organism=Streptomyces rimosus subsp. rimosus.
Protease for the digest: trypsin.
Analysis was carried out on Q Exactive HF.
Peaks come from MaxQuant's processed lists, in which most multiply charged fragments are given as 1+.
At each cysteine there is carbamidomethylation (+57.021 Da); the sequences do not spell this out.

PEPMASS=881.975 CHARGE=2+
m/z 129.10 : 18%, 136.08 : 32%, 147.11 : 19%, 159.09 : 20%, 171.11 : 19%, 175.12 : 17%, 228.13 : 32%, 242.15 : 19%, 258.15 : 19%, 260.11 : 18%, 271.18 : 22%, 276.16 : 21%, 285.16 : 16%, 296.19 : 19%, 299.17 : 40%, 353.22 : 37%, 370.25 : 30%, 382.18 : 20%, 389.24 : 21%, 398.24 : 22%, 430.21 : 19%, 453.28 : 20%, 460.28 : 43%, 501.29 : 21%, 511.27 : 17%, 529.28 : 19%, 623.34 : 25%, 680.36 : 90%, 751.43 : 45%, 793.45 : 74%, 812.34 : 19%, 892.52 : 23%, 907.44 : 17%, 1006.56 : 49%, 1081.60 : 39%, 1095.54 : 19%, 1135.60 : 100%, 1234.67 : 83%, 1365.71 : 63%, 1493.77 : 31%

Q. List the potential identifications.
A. VGLGAMVENVLGYALEK (confidence 0.99)

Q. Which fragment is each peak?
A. 129.10 a2; 136.08 imm(Y); 147.11 y1; 171.11 int GL; 228.13 int GLG; 242.15 int LGA; 258.15 y2-18; 260.11 int GAM; 276.16 y2; 299.17 int GLGA; 370.25 a5; 389.24 y3; 398.24 b5; 460.28 y4; 501.29 a6; 511.27 b6-18; 529.28 b6; 623.34 y5; 680.36 y6; 793.45 y7; 892.52 y8; 1006.56 y9; 1135.60 y10; 1234.67 y11; 1365.71 y12; 1493.77 y14